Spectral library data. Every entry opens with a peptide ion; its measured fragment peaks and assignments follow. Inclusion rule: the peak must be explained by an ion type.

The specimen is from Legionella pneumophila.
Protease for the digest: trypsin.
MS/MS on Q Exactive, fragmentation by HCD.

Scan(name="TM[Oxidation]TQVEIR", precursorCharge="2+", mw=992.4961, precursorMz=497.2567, ms2={101.07: (12, "imm(Q)"), 175.12: (19, "y1"), 185.09: (13, "b2-CH4SO"), 231.08: (4, "b2-H2O"), 249.09: (28, "b2"), 288.20: (32, "y2"), 350.14: (4, "b3"), 417.25: (16, "y3"), 460.19: (6, "b4-H2O"), 478.20: (5, "b4"), 516.31: (27, "y4"), 627.35: (4, "y5-NH3"), 644.37: (25, "y5"), 727.41: (11, "y6-H2O"), 745.42: (100, "y6")})
Conf.: secure, 99%

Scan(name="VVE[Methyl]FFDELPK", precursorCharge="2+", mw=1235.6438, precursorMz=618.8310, ms2={102.06: (6, "imm(E)"), 120.08: (37, "imm(F)"), 129.10: (15, "y1-H2O"), 130.09: (5, "y1-NH3"), 147.11: (12, "y1"), 171.15: (100, "a2"), 199.14: (42, "b2"), 215.14: (14, "internal VE[Methyl]-CO"), 226.16: (10, "y2-H2O"), 243.13: (27, "internal VE[Methyl]"), 244.17: (62, "y2"), 245.08: (6, "internal DE"), 263.10: (6, "internal FD"), 263.14: (13, "internal E[Methyl]F-CO"), 273.12: (6, "internal E[Methyl]F-H2O"), 291.13: (6, "internal E[Methyl]F"), 342.20: (16, "b3"), 357.25: (10, "y3"), 358.16: (5, "internal DEL"), 390.20: (4, "internal VE[Methyl]F"), 392.15: (10, "internal FDE"), 410.17: (5, "internal FFD"), 486.29: (8, "y4"), 505.23: (7, "internal FDEL"), 510.76: (14, "y8-H2O(2+)"), 539.21: (5, "internal FFDE"), 601.32: (12, "y5"), 748.39: (32, "y6"), 895.46: (28, "y7"), 1038.51: (36, "y8")})
Conf.: probable, 90%